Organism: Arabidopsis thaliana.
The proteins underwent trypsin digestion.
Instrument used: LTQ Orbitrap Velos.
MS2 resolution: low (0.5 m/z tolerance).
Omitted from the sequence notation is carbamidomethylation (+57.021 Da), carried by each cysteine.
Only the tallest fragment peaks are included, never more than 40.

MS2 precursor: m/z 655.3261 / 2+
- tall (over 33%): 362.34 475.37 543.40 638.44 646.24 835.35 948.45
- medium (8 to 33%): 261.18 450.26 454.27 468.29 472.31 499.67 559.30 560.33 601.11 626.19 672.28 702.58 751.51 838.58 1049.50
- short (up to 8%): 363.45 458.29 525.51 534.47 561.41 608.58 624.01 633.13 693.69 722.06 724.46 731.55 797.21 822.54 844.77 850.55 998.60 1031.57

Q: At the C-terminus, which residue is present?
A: Lysine (K).

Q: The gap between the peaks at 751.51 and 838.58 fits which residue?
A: A residue mass of 87.03, that of serine (S), matches the observed gap of 87.07.

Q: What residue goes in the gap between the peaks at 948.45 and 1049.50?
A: Between the peaks lies a gap of 101.05, matching threonine (T), for which the residue mass is 101.05.

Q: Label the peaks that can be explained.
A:
638.44	y5
646.24	parent-H2O++
835.35	b7
475.37	y4
948.45	b8
543.40	y9++
362.34	y3
838.58	y7
672.28	b6
1049.50	b9
751.51	y6
559.30	b5
454.27	b4-H2O
472.31	b4
261.18	y2
458.29	y4-NH3
534.47	y9-H2O++
1031.57	b9-H2O
998.60	y8
363.45	y3 M+1

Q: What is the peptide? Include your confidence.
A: {"[Gln->pyro-Glu]-QISCSLYLTNK": "high"}

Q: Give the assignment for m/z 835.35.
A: At m/z 835.35: b7, corresponding to the first 7 residues (QISCSLY), charge 1+.